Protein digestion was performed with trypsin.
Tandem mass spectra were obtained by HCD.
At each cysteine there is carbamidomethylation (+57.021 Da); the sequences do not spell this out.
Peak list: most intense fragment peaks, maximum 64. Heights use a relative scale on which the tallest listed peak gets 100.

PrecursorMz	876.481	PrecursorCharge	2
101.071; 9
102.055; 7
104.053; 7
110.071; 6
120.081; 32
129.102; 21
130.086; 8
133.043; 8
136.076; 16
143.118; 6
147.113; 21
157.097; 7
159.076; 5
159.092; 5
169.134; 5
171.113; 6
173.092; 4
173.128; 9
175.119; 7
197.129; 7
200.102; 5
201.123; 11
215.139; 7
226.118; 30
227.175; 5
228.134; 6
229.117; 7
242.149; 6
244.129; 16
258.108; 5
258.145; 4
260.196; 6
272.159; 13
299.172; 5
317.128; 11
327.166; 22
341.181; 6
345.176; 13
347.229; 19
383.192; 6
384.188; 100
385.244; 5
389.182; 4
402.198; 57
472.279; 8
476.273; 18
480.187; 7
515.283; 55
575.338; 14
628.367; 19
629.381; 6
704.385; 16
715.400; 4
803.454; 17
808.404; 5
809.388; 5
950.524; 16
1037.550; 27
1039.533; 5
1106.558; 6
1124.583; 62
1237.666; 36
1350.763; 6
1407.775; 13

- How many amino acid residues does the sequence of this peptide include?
  Residues: 16.

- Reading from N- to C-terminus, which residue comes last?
  Lysine, written K.

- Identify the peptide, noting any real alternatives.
  [+43.0058]-SLTGLLSSFVEVESIK
Est. probability: 99%
Other possibilities: none close

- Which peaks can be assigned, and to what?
  102.06 -> imm. E; 120.08 -> imm. F; 129.10 -> y1-H2O; 130.09 -> y1-NH3; 143.12 -> int(GL-CO); 147.11 -> y1; 159.08 -> int(TG); 171.11 -> int(GL); 173.13 -> int(LS-CO); 197.13 -> int(LT-H2O); 201.12 -> int(LS); 215.14 -> int(LT); 226.12 -> b2-H2O; 227.18 -> int(LL); 229.12 -> int(VE); 244.13 -> b2; 260.20 -> y2; 272.16 -> int(LTG); 327.17 -> b3-H2O; 345.18 -> b3; 347.23 -> y3; 384.19 -> b4-H2O; 385.24 -> int(LTGL); 402.20 -> b4; 476.27 -> y4; 515.28 -> b5; 575.34 -> y5; 628.37 -> b6; 704.39 -> y6; 715.40 -> b7; 803.45 -> y7; 950.52 -> y8; 1037.55 -> y9; 1124.58 -> y10; 1237.67 -> y11; 1350.76 -> y12; 1407.78 -> y13